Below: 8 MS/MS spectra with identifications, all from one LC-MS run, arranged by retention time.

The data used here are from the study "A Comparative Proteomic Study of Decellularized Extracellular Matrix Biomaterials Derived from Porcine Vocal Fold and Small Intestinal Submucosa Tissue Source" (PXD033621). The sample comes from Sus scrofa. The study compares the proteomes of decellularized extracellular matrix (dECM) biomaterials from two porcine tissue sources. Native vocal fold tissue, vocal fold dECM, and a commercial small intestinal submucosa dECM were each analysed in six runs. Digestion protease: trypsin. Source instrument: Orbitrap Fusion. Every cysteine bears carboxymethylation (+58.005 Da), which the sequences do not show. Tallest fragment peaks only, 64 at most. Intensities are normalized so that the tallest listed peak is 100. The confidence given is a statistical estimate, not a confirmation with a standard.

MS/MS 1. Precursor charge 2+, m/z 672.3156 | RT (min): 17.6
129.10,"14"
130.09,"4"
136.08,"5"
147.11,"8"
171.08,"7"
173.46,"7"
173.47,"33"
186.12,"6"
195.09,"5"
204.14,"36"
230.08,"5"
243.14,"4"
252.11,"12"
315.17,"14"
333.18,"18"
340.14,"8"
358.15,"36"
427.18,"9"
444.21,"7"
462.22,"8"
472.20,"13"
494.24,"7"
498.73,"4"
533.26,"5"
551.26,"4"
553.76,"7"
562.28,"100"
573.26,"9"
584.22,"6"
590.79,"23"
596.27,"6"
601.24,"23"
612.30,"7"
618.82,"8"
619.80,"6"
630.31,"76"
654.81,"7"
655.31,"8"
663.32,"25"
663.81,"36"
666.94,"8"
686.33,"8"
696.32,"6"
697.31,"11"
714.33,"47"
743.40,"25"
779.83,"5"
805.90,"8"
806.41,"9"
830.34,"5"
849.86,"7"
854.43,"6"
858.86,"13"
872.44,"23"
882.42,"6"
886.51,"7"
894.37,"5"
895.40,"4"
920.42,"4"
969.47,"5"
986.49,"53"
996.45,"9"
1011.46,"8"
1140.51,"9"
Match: YGHNELPAEEGK
Reliability: confident, 99%
Matched intensity: 79%
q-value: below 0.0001
Marked peaks:
147.11 → y1
204.14 → y2
333.18 → y3
462.22 → y4
533.26 → y5
630.31 → y6
743.40 → y7
872.44 → y8
986.49 → y9
562.28 → y10++
590.79 → y11++
358.15 → b3
472.20 → b4
601.24 → b5
714.33 → b6
882.42 → b8
1011.46 → b9
1140.51 → b10
129.10 → y1-H2O
130.09 → y1-NH3
186.12 → y2-H2O
315.17 → y3-H2O
444.21 → y4-H2O
612.30 → y6-H2O
854.43 → y8-H2O
969.47 → y9-NH3
553.76 → y10-NH3++
340.14 → b3-H2O
584.22 → b5-NH3
696.32 → b6-H2O
697.31 → b6-NH3
686.33 → a6
663.32 → precursor-H2O++
663.81 → precursor-NH3++
195.09 → int(GH)
243.14 → int(EL)
252.11 → int(HN)
427.18 → int(PAEE)
494.24 → int(HNEL)
136.08 → imm(Y)

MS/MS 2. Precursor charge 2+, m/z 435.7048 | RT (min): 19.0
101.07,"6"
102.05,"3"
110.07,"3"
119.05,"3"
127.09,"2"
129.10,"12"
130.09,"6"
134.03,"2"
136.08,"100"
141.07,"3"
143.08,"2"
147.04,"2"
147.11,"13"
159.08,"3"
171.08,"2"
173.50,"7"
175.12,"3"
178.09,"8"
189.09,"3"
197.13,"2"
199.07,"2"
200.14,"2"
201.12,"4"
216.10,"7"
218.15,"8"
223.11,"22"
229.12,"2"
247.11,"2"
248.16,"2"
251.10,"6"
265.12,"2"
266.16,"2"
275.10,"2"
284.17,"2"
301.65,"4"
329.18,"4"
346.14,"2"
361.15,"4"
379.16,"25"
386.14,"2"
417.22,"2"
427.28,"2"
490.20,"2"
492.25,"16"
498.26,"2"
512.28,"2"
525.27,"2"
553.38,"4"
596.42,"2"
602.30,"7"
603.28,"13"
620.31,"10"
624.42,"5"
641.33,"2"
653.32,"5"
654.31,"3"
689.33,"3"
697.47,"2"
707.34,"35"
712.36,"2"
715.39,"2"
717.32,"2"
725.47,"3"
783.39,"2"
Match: YSQICAK
Reliability: confident, 99%
Matched intensity: 73%
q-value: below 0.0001
Marked peaks:
147.11 → y1
218.15 → y2
620.31 → y5
707.34 → y6
251.10 → b2
379.16 → b3
492.25 → b4
129.10 → y1-H2O
130.09 → y1-NH3
200.14 → y2-H2O
201.12 → y2-NH3
603.28 → y5-NH3
689.33 → y6-H2O
361.15 → b3-H2O
223.11 → a2
216.10 → int(SQ)
247.11 → int(IC-CO)
275.10 → int(IC)
329.18 → int(SQI)
346.14 → int(ICA)
490.20 → int(SQIC)
101.07 → imm(Q)
136.08 → imm(Y)

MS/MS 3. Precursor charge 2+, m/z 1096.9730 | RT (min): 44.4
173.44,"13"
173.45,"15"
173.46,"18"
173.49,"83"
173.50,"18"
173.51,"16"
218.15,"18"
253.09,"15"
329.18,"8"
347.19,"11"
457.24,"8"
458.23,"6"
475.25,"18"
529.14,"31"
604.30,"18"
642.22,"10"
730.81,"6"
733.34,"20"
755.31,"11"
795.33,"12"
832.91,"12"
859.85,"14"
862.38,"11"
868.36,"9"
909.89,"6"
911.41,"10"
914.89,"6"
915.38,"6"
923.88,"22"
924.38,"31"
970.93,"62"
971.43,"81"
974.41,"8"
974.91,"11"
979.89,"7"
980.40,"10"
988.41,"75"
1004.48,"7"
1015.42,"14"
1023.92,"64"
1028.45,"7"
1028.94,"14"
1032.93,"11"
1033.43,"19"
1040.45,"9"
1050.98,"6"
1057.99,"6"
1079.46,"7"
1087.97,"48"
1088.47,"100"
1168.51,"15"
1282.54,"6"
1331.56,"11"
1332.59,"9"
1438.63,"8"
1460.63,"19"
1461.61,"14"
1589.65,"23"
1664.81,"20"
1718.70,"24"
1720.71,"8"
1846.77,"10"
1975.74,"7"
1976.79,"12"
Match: HDCDLLREQYEEEQEAK
Reliability: confident, 99%
Matched intensity: 74%
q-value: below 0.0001
Marked peaks:
218.15 → y2
347.19 → y3
475.25 → y4
604.30 → y5
733.34 → y6
862.38 → y7
1282.54 → y10
1438.63 → y11
1664.81 → y13
832.91 → y13++
970.93 → y15++
1028.45 → y16++
253.09 → b2
529.14 → b4
642.22 → b5
755.31 → b6
911.41 → b7
1040.45 → b8
1168.51 → b9
1331.56 → b10
1460.63 → b11
730.81 → b11++
1589.65 → b12
795.33 → b12++
1718.70 → b13
859.85 → b13++
1846.77 → b14
923.88 → b14++
988.41 → b15++
1023.92 → b16++
329.18 → y3-H2O
457.24 → y4-H2O
458.23 → y4-NH3
914.89 → b14-H2O++
915.38 → b14-NH3++
979.89 → b15-NH3++
1015.42 → b16-NH3++
1087.97 → precursor-H2O++
1088.47 → precursor-NH3++
924.38 → b14++ isotope
971.43 → y15++ isotope
980.40 → b15-NH3++ isotope

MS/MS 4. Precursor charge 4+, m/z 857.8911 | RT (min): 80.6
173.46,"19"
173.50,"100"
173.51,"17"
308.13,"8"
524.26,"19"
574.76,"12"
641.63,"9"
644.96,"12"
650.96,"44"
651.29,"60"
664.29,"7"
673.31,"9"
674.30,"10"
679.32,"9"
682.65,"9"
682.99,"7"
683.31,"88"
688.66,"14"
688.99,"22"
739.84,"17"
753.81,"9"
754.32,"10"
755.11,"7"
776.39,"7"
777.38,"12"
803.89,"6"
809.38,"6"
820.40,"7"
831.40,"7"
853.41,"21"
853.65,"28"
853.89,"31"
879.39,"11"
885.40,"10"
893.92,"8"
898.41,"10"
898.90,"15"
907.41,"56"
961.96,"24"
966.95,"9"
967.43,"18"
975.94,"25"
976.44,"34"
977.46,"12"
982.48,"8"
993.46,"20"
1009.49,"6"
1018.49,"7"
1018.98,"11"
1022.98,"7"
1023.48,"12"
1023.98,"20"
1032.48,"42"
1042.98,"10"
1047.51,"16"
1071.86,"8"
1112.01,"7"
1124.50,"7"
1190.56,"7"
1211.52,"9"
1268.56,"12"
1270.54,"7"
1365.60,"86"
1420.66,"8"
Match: ESEKQNYLSEHCPPLHLPGSMSEVQELCK
Reliability: fairly confident, 90%
Matched intensity: 66%
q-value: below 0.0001
Marked peaks:
308.13 → y2
777.38 → y6
993.46 → y8
1124.50 → y9
1211.52 → y10
1268.56 → y11
1365.60 → y12
683.31 → y12++
739.84 → y13++
961.96 → y17++
879.39 → b7
673.31 → b11++
753.81 → b12++
907.41 → b15++
975.94 → b16++
650.96 → b16+++
1032.48 → b17++
688.66 → b17+++
976.44 → y8-NH3
674.30 → y12-H2O++
664.29 → b11-H2O++
898.41 → b15-H2O++
898.90 → b15-NH3++
966.95 → b16-H2O++
967.43 → b16-NH3++
1023.48 → b17-H2O++
1023.98 → b17-NH3++
853.65 → precursor-NH3++++
651.29 → b16+++ isotope
688.99 → b17+++ isotope
754.32 → b12++ isotope
853.89 → precursor-NH3++++ isotope

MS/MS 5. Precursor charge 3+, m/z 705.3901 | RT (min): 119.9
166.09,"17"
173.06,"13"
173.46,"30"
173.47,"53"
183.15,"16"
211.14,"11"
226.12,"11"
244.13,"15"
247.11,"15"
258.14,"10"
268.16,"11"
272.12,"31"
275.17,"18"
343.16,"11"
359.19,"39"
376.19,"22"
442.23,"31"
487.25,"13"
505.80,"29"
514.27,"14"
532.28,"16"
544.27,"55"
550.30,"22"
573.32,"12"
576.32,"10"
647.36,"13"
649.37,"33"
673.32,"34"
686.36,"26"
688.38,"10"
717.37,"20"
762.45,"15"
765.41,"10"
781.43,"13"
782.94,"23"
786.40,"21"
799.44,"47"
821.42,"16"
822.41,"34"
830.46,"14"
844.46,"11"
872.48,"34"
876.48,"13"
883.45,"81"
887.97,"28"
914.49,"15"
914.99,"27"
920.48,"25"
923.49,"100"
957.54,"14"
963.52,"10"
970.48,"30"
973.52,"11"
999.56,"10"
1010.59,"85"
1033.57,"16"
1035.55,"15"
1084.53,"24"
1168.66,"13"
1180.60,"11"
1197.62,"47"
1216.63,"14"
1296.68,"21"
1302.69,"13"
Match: VM(+15.99)TIAPGLFGTPLLNTLPDK
Reliability: fairly confident, 90%
Matched intensity: 27%
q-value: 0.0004
Protein: 3-hydroxyacyl-CoA dehydrogenase type-2 (HSD17B10, A0A8D1WB63)
Location: 225-244
Marked peaks:
359.19 → y3
573.32 → y5
1010.59 → y9
505.80 → y9++
1168.66 → y11
247.11 → b2
532.28 → b5
686.36 → b7
799.44 → b8
244.13 → y2-H2O
576.32 → y11-NH3++
649.37 → y12-H2O++
782.94 → y15-H2O++
514.27 → b5-H2O
781.43 → b8-H2O
226.12 → int(APG)
268.16 → int(PGL)
Probably mixed in: DGVADILHVLNSPLEGPDQK, charge 3, m/z 706.37; its peaks: b2 173.06, b3 272.12, y2 275.17, b4 343.16, y4 487.25, y5 544.27, y6 673.32, y7 786.40, b8 821.42, y8 883.45, b9 920.48, y9 970.48, b10 1033.57, y10 1084.53, y11 1197.62, y12 1296.68

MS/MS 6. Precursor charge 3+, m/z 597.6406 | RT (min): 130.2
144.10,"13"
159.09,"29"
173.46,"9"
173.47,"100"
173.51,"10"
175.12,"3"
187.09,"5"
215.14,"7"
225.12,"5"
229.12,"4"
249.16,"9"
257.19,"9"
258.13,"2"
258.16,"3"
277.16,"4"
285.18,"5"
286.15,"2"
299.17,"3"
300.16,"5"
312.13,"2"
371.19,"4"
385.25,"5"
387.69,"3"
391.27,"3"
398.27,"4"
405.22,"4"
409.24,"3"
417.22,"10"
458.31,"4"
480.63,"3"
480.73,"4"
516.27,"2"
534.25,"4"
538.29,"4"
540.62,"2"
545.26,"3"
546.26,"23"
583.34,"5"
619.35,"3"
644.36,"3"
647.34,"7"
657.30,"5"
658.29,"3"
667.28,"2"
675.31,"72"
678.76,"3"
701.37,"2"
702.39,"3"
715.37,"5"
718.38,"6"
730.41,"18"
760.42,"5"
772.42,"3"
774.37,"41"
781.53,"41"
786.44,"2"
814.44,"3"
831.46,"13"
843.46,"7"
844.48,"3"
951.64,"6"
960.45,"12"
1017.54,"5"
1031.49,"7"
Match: YLQELLAWVEENQR
Reliability: confident, 99%
Matched intensity: 47%
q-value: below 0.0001
Marked peaks:
175.12 → y1
417.22 → y3
546.26 → y4
675.31 → y5
774.37 → y6
387.69 → y6++
960.45 → y7
480.73 → y7++
1031.49 → y8
277.16 → b2
405.22 → b3
534.25 → b4
647.34 → b5
760.42 → b6
831.46 → b7
1017.54 → b8
286.15 → y2-NH3
657.30 → y5-H2O
658.29 → y5-NH3
814.44 → b7-NH3
249.16 → a2
619.35 → a5
229.12 → int(VE)
258.13 → int(AW)
371.19 → int(LQE)
159.09 → imm(W)

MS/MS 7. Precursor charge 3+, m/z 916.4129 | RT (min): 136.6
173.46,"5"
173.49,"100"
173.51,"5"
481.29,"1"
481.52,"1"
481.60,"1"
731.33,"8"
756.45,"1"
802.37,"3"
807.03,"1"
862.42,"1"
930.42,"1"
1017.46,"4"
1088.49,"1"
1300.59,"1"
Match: FGQDFSTFLEAGVEMASQAPSQEDR
Reliability: fairly confident, 90%
Matched intensity: 12%
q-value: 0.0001
Marked peaks:
731.33 → y6
802.37 → y7
1017.46 → y9
1300.59 → b12

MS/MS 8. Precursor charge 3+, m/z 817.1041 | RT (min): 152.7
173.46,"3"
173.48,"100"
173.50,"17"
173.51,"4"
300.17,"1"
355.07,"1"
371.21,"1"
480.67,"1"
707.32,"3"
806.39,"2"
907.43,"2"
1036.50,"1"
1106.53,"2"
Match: LWAYLTIQQLLAQTVSASDAEK
Reliability: fairly confident, 90%
Matched intensity: 8%
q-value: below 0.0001
Marked peaks:
707.32 → y7
806.39 → y8
907.43 → y9
1106.53 → y11
300.17 → b2
371.21 → b3